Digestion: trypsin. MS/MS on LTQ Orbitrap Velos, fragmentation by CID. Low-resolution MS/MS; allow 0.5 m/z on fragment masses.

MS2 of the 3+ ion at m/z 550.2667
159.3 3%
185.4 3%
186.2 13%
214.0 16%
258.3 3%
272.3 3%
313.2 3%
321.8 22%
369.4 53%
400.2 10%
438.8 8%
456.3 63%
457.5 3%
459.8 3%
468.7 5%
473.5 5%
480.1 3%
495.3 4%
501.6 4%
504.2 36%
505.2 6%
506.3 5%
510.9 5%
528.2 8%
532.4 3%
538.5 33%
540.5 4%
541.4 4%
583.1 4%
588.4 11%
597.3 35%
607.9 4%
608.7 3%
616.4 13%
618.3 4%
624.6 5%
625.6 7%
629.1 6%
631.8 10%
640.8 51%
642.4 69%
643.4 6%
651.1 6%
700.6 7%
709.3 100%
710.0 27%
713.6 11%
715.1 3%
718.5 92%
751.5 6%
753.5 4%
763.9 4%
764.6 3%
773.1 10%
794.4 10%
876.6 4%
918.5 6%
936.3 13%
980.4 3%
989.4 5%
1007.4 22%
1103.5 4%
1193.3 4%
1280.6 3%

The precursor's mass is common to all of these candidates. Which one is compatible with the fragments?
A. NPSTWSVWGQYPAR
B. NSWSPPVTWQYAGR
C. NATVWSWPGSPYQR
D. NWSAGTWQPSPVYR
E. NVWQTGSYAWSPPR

The answer is E, NVWQTGSYAWSPPR.

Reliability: 0.99
Fragment ions: {"272.3": "y2", "369.4": "y3", "456.3": "y4", "642.4": "y5", "321.8": "y5++", "713.6": "y6", "438.8": "y7++", "510.9": "y9++", "718.5": "y12++", "214.0": "b2", "400.2": "b3", "528.2": "b4", "629.1": "b5", "773.1": "b7", "936.3": "b8", "468.7": "b8++", "1007.4": "b9", "504.2": "b9++", "1193.3": "b10", "597.3": "b10++", "1280.6": "b11", "640.8": "b11++", "1103.5": "y10-H2O", "616.4": "y11-H2O++", "709.3": "y12-H2O++", "918.5": "b8-H2O", "459.8": "b8-H2O++", "989.4": "b9-H2O", "495.3": "b9-H2O++", "588.4": "b10-H2O++", "631.8": "b11-H2O++", "186.2": "a2", "643.4": "y5 isotope"}